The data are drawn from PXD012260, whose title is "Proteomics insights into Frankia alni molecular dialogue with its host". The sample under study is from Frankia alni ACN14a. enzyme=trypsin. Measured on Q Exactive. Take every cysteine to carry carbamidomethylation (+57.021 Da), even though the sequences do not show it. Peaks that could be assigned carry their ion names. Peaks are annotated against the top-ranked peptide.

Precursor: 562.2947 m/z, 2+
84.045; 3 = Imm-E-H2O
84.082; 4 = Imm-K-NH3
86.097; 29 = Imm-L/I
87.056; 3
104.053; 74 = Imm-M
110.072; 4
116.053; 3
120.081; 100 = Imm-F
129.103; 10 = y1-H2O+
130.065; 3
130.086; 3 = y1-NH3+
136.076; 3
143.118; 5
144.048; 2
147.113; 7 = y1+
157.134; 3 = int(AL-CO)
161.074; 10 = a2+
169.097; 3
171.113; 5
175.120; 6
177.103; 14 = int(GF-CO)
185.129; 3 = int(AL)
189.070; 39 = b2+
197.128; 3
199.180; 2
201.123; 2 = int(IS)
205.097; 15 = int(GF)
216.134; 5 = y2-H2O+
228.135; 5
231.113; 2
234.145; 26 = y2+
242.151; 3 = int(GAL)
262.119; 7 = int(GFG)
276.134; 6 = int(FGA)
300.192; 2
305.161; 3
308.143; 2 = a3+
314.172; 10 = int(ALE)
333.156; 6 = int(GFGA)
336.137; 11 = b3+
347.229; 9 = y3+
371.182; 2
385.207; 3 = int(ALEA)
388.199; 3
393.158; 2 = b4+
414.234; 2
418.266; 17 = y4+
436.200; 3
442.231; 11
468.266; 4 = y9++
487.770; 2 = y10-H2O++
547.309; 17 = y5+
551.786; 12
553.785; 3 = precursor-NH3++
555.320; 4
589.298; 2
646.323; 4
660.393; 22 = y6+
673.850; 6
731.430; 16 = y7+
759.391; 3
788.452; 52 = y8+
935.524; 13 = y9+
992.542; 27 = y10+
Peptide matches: {"MGFGALEAISK": 0.99}
Mods: none | Formula: C50H82N12O15S | Calculated monoisotopic mass: 1122.5743 Da | Bond coverage: 10 of 10 | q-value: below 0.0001 | Source protein: Probable acetyl-CoA acetyltransferase (FRAAL3973, Q0RIQ2) | Protein's organism: Frankia alni | Precursor neutral mass: 1122.575 Da | Stretches of unproven order: none